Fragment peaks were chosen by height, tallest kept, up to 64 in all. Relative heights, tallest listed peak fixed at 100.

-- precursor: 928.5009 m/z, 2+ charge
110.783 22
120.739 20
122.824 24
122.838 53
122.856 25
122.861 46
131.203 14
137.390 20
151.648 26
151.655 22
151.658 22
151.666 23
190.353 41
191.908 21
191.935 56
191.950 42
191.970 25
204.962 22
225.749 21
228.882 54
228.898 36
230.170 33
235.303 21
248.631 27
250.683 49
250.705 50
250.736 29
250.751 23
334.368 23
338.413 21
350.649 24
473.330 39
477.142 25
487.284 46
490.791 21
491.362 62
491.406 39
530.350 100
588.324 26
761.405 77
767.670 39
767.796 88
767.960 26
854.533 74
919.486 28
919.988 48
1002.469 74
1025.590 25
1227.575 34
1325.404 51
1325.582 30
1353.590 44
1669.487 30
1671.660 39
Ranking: {"[TMT6plex]-ATADENGNPQVGPK[TMT6plex]": "85%"}
Chemical formula: C73[13C]8H132N20[15N]2O27
Share of listed intensity explained: 24%
Cleavages seen: 6 of 13
Neutral mass: 1854.987 Da
Termini: one end was not made by the enzyme
Residues the ladder does not order: A1-D4, E5-N6, G7-N8, P9-Q10, P13-K14
Labelled peaks: 530.350 = y3, 854.533 = y6, 1002.469 = b8, 919.988 = precursor-NH3(2+), 473.330 = y2, 1227.575 = b10, 230.170 = cleaved tag, 919.486 = precursor-H2O(2+), 588.324 = b4, 1025.590 = y8

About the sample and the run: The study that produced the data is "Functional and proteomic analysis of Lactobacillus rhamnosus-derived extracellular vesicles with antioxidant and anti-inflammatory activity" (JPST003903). The biological source of the sample is Lacticaseibacillus rhamnosus. The sample: strain: BS-Pro-8 (KCTC 15876BP); material: bacterial vesicles (extracellular vesicles and cell-derived vesicles, pooled); method: TMT 6-plex, nano-LC C18, Orbitrap Exploris 480; tmt channels: extracellular vesicles and cell-derived vesicles. Digestion of the proteins employed trypsin. Fragmented by HCD.